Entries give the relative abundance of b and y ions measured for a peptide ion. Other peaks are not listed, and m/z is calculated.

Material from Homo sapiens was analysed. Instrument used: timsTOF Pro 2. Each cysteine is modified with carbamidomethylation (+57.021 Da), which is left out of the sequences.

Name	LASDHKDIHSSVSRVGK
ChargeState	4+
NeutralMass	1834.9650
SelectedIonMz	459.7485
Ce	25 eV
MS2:
478.767	0.458 y9++
535.309	0.574 y10++
546.336	0.463 y5
592.823	0.737 y11++
645.404	0.216 y6
656.870	0.668 y12++
725.400	0.416 y13++
732.436	0.347 y7
767.368	0.505 b7
782.913	0.226 y14++
819.468	1.000 y8
956.527	0.111 y9
1069.611	0.374 y10
$$$$

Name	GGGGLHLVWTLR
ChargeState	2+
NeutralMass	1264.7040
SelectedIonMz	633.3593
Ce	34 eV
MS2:
342.177	1.000 b5
389.251	0.509 y3
575.330	0.527 y4
592.320	0.787 b7
674.398	0.461 y5
877.468	0.124 b9
924.541	0.249 y7
978.516	0.426 b10
$$$$

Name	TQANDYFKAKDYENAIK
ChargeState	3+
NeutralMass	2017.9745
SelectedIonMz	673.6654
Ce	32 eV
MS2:
230.114	0.035 b2
301.151	0.243 b3
445.277	0.197 y4
490.756	0.456 y8++
526.275	0.355 y9++
574.320	0.251 y5
590.322	0.599 y10++
663.856	0.459 y11++
723.338	0.282 b12++
737.383	0.340 y6
745.388	0.363 y12++
802.901	0.633 y13++
852.410	0.463 y7
859.923	0.637 y14++
895.441	1.000 y15++
959.471	0.297 y16++
980.505	0.151 y8
1039.484	0.212 b9
1051.542	0.224 y9
1179.637	0.197 y10
1326.705	0.154 y11
$$$$

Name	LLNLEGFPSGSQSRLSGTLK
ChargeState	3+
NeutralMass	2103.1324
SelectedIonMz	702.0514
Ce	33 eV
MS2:
227.175	0.565 b2
341.218	0.772 b3
418.266	0.375 y4
583.345	0.451 b5
640.366	0.326 b6
659.360	1.000 y13++
732.894	0.152 y14++
761.405	0.533 y15++
825.926	0.511 y16++
882.468	0.571 y17++
939.489	0.685 y18++
1133.627	0.245 y11
1220.659	0.342 y12
1317.712	0.429 y13
$$$$

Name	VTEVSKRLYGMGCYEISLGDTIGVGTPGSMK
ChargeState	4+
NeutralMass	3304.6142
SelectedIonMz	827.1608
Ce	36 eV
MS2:
473.755	0.961 y10++
516.266	0.980 b5
519.260	0.274 y5
644.361	0.699 b6
710.361	0.882 y15++
822.897	0.797 b14++
943.961	0.850 b16++
946.503	0.542 y10
1130.043	1.000 b20++
1180.567	0.536 b21++
$$$$

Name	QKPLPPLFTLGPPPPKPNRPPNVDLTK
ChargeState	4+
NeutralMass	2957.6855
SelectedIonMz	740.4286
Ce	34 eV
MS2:
257.161	0.405 b2
331.205	0.595 b6++
361.245	0.414 y3
467.298	0.573 b4
511.805	0.344 b9++
564.350	0.181 b5
568.347	0.427 b10++
625.846	0.366 y11++
645.384	0.582 b12++
738.420	0.330 y13++
774.487	0.172 b7
786.946	0.181 y14++
835.473	0.396 y15++
883.999	0.511 y16++
912.510	1.000 y17++
921.556	0.568 b8
969.052	0.353 y18++
1019.576	0.115 y19++
1039.589	0.211 y9
1192.709	0.273 b11
1572.886	0.322 y14
$$$$

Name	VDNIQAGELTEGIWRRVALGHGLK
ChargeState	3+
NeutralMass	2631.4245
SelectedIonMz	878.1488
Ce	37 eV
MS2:
442.230	0.653 b4
570.288	0.403 b5
641.325	0.895 b6
731.941	0.726 y13++
940.473	0.605 b9
996.560	1.000 y18++
1032.079	0.879 y19++
1096.108	0.274 y20++
1152.650	0.879 y21++
$$$$

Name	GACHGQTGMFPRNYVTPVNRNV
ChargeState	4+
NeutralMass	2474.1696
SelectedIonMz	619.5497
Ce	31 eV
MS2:
289.096	0.237 b3
349.701	0.350 y6++
385.156	0.297 b8++
388.230	0.327 y3
400.225	0.378 y7++
426.155	0.143 b4
450.676	0.235 b9++
483.177	0.182 b5
502.273	0.219 y4
572.737	0.028 b11++
588.312	0.334 y10++
601.342	0.560 y5
611.235	0.306 b6
650.787	0.184 b12++
698.394	1.000 y6
707.809	0.288 b13++
712.283	0.288 b7
714.889	0.638 y12++
769.305	0.244 b8
788.423	0.247 y13++
789.340	0.401 b14++
799.442	0.327 y7
838.875	0.470 b15++
882.454	0.198 y15++
889.398	0.138 b16++
900.345	0.143 b9
932.978	0.369 y16++
1047.413	0.106 b10
1061.574	0.147 y9
1577.674	0.094 b14
$$$$

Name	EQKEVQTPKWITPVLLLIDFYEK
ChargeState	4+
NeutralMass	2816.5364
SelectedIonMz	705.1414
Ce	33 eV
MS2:
386.203	0.381 b3
464.245	1.000 y7++
586.287	0.381 y4
701.314	0.592 y5
725.913	0.626 y12++
734.893	0.626 b12++
814.398	0.347 y6
832.954	0.599 b14++
889.496	0.769 b15++
927.482	0.612 y7
939.542	0.061 y15++
1153.650	0.564 y9
1254.648	0.224 b10
$$$$

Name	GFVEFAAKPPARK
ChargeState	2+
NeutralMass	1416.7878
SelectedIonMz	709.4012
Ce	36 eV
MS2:
205.097	0.791 b2
304.166	0.360 b3
433.208	1.000 b4
471.304	0.629 y4
568.357	0.688 y5
580.277	0.720 b5
651.314	0.479 b6
696.452	0.140 y6
722.351	0.419 b7
767.489	0.489 y7
838.526	0.936 y8
850.446	0.220 b8
947.499	0.355 b9
985.594	0.371 y9
1114.637	0.624 y10
1115.588	0.263 b11
$$$$